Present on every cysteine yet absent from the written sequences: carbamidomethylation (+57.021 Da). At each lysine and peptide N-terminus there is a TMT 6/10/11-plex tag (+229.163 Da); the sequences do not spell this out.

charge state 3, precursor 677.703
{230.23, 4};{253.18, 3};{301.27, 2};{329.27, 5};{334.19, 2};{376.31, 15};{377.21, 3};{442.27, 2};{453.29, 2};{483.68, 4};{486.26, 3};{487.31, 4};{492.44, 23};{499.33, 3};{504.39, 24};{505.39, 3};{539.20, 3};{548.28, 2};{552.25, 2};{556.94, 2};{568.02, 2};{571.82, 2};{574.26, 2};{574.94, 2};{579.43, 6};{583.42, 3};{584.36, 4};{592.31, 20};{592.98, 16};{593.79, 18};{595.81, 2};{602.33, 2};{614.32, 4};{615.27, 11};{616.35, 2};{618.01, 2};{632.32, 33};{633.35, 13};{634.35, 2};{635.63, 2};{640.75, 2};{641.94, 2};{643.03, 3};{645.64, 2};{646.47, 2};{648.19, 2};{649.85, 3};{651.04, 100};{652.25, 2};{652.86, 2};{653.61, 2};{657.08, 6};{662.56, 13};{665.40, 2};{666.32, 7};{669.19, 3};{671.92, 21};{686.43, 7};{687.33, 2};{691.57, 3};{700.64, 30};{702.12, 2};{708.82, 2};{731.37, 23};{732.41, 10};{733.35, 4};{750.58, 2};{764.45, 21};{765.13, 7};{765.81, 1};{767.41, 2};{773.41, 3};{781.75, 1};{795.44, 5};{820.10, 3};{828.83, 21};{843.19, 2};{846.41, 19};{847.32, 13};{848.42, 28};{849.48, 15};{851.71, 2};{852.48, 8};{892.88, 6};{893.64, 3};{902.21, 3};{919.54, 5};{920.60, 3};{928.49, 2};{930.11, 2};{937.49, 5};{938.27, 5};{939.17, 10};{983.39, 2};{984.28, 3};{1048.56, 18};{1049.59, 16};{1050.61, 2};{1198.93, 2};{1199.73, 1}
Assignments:
  329.27 b1
  376.31 y1
  377.21 y1 13C
  442.27 b2
  486.26 y2-H2O
  487.31 y2-NH3
  492.44 y6++
  499.33 b3
  504.39 y2
  505.39 y2 13C
  592.31 y8++
  593.79 b9++
  614.32 y3-H2O
  615.27 y3-NH3
  616.35 y3-NH3 13C
  632.32 y3
  633.35 y3 13C
  649.85 y9++
  651.04 b10++
  662.56 b4
  671.92 p-H2O+++
  700.64 b11++
  731.37 y4
  732.41 y4 13C
  764.45 b12++
  795.44 y12++
  828.83 b13++
  846.41 y5
  847.32 y5 13C
  848.42 b6
  849.48 b6 13C
  919.54 b7
  920.60 b7 13C
  983.39 y6
  1048.56 b8
Top hit: VLGYADAEHDVQQK (99%)
Modifications: only the fixed ones
Molecular formula: C84[13C]8H145N21[15N]2O28
Intensity explained: 71%
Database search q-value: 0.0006
Protein's organism: Paratrimastix pyriformis
Cleavage: one end was not made by the enzyme
Residues whose order the peaks leave open: none

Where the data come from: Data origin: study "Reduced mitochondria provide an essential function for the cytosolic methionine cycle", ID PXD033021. The specimen is from Paratrimastix pyriformis. The sample: material: cells; tmt channels: differential centrifugation subcellular fractions (LOPIT). Digestion protease: trypsin. Setup: Orbitrap Fusion, CID. Fragment tolerance: 0.5 m/z.